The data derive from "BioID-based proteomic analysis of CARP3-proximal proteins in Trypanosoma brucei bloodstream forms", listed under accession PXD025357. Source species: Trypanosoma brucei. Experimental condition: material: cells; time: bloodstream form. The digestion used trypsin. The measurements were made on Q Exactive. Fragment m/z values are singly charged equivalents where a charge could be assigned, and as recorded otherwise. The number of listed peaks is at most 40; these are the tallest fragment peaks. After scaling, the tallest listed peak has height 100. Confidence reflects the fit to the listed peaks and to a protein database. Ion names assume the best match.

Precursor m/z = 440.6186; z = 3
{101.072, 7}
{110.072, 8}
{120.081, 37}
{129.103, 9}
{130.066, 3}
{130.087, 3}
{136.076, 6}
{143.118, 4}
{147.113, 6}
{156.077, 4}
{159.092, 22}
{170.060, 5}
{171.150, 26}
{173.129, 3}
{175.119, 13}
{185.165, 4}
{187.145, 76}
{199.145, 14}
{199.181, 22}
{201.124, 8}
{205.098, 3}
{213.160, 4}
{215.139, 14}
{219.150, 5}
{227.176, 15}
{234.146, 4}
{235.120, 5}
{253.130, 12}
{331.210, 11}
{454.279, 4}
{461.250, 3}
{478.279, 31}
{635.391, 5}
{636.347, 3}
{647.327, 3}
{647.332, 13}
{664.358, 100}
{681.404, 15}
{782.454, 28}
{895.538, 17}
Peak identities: Imm-H 110.072 | y1-H2O 129.103 | y1-NH3 130.087 | y1 147.113 | a2 171.150 | b2 199.145 | y4 454.279 | y7 681.404 | y8 782.454 | y9 895.538
Interpretation: VVLLLTGGIHGLK - secure, 99%
Modified residues: none
Chemical formula: C62H110N16O15
Monoisotopic mass: 1318.8337 Da
Precursor error: +0.2 ppm
Share of listed intensity explained: 23%
Cleavages seen: 6 of 12
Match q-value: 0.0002
Neutral mass: 1318.834 Da